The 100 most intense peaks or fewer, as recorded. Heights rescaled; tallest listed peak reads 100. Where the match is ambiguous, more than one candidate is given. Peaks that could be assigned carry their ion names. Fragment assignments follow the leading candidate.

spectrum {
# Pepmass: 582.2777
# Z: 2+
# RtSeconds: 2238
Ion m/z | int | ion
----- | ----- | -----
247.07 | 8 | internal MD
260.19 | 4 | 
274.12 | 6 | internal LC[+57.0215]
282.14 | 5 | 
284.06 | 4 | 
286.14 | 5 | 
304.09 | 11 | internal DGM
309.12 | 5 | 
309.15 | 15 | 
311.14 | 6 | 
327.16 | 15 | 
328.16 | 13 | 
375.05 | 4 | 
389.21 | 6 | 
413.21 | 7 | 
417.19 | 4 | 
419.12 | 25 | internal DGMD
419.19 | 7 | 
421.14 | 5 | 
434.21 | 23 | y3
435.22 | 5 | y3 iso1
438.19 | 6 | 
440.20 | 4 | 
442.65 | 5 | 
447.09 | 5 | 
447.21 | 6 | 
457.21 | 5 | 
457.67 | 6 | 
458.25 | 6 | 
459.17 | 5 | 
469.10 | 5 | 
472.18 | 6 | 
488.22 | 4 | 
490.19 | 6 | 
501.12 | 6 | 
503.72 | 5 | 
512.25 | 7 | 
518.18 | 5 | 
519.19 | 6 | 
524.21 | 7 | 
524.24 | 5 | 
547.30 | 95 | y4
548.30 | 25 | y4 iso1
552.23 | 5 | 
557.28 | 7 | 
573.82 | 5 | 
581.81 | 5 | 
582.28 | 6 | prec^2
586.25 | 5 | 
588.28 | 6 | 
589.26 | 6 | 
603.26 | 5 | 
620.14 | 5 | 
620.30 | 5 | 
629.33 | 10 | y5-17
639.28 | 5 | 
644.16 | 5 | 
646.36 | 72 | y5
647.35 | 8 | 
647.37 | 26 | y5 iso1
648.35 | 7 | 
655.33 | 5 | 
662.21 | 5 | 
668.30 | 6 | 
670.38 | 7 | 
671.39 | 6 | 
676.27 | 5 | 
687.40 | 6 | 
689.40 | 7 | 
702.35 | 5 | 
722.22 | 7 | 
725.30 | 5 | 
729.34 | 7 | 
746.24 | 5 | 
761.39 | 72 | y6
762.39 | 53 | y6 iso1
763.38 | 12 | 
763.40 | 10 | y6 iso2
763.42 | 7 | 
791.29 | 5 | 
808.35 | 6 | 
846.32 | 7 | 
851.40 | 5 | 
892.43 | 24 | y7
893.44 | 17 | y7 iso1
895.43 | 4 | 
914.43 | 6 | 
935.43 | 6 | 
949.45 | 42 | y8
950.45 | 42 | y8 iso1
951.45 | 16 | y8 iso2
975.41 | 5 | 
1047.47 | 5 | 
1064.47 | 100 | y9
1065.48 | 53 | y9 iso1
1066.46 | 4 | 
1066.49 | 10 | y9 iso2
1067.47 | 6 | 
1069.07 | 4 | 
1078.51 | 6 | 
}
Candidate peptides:
- VDGMDVLC[+57.0215]VR, 0.99
Modifications: carbamidomethylation on C8
Chemical formula: C47H82N14O16S2
Share of listed intensity explained: 62%
Bonds covered: 7 of 9
Order taken from the database: C8-R10

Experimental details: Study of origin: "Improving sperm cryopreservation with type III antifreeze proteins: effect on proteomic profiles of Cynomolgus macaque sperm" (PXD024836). Sample conditions: organism: Macaca fascicularis; material: sperm. The protease used was trypsin. The spectra were recorded on timsTOF Pro.